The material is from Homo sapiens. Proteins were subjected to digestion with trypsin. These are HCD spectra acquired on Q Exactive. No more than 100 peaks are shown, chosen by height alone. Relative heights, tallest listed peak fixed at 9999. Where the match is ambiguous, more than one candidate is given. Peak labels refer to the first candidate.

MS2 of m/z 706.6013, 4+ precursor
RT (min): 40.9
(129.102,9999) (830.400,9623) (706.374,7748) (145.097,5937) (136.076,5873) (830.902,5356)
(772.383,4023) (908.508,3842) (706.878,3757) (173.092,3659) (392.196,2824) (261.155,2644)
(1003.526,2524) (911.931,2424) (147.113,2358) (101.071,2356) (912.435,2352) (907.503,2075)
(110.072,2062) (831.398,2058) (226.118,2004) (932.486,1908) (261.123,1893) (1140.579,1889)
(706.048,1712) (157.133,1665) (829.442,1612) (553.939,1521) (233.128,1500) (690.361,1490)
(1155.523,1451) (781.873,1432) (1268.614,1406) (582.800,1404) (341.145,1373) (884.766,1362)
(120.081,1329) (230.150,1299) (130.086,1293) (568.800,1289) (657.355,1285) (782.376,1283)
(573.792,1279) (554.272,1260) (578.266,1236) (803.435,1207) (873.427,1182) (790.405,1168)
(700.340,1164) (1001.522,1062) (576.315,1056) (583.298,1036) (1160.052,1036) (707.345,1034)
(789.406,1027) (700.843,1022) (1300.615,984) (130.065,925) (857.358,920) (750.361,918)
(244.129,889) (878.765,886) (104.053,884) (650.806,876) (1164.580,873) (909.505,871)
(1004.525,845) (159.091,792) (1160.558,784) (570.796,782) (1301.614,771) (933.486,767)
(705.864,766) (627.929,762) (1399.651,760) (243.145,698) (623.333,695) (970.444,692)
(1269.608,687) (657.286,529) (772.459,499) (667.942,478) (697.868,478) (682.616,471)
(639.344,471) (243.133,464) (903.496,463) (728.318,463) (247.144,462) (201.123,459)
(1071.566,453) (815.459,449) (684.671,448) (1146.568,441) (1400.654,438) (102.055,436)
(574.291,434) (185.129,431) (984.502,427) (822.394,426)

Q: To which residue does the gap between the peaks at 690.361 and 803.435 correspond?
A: Difference 113.074, in line with leucine or isoleucine (L/I) (residue mass 113.084).

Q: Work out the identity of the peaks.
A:
| m/z | ion |
|---|---|
| 147.113 | y1 +K |
| 261.155 | y2 +N |
| 392.196 | y3 +M |
| 576.315 | y5 +AI |
| 690.361 | y6 +N |
| 803.435 | y7 +L |
| 932.486 | y8 +E |
| 1003.526 | y9 +A |
| 1140.579 | y10 +H |
| 570.796 | y10++ |
| 1300.615 | y11 +C[+57.0215] |
| 650.806 | y11++ |
| 700.340 | y12++ +V |
| 781.873 | y13++ +Y |
| 830.400 | y14++ +P |
| 553.939 | y14+++ |
| 911.931 | y15++ +Y |
| 684.671 | y17+++ +TK |
| 173.092 | b2 +TA |
| 657.355 | b6 |
| 772.383 | b7 +D |
| 873.427 | b8 +T |
| 1001.522 | b9 +K |
| 1164.580 | b10 +Y |
| 582.800 | b10++ |
| 1160.052 | b20++ |
| 129.102 | y1-H2O |
| 130.086 | y1-NH3 |
| 243.145 | y2-H2O |
| 244.129 | y2-NH3 |
| 639.344 | b6-H2O |
| 984.502 | b9-NH3 |
| 1146.568 | b10-H2O |
| 573.792 | b10-H2O++ |
| 145.097 | a2 |
| 157.133 | int AI-CO |
| 185.129 | int AI |
| 230.150 | int TK |
| 233.128 | int YP-CO |
| 243.133 | int EL |
| 261.123 | int YP |
| 728.318 | int PYVC[+57.0215]HA |
| 102.055 | imm(E) |
| 104.053 | imm(M) |
| 110.072 | imm(H) |
| 136.076 | imm(Y) |
| 554.272 | y14+++ isotope |
| 574.291 | b10-H2O++ isotope |
| 583.298 | b10++ isotope |
| 700.843 | y12++ isotope |
| 782.376 | y13++ isotope |
| 830.902 | y14++ isotope |
| 831.398 | y14++ 2nd isotope |
| 912.435 | y15++ isotope |
| 933.486 | y8 isotope |
| 1004.525 | y9 isotope |
| 1160.558 | b20++ isotope |
| 1301.614 | y11 isotope |

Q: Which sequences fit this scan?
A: TAENKLDTKYPYVC[+57.0215]HAELNAIMNK
Match confidence: 99%

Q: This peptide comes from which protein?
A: Deoxycytidylate deaminase (DCTD, P32321), residues 70 to 93.